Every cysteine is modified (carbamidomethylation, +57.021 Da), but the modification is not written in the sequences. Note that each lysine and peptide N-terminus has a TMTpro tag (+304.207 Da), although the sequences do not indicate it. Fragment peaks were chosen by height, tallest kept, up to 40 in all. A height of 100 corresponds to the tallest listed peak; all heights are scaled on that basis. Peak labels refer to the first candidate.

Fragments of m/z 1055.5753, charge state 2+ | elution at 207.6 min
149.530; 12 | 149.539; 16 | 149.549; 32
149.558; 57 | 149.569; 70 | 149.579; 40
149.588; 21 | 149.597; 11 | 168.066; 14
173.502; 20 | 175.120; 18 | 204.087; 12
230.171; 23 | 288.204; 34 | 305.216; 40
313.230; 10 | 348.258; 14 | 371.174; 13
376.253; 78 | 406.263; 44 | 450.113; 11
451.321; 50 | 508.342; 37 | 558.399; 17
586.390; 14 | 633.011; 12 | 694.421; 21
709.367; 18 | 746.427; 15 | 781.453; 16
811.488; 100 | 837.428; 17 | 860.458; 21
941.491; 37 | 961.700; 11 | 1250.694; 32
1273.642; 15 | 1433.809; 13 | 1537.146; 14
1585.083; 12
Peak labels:
mz,ion
451.321,y1
508.342,y2
694.421,y3
781.453,y4
941.491,y5
1250.694,y8
376.253,b1
586.390,b3
746.427,b4
860.458,b5
348.258,a1
558.399,a3
371.174,int PIC
305.216,intact tag
Peptide: APICNPVLCSWGK (very strong, 99%)
Formula: C82[13C]14H154N20[15N]4O24S2 | Mass error: +0.0 ppm | Intensity explained: 38% | Backbone bonds with an ion: 9 of 12 | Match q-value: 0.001 | Cleavage: one end was not made by the enzyme | Residues whose order the peaks leave open: P2-I3, P6-L8

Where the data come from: The sample is from Mus musculus. Proteolytic enzyme: trypsin. The spectra come from Orbitrap Fusion, and fragmentation was by HCD.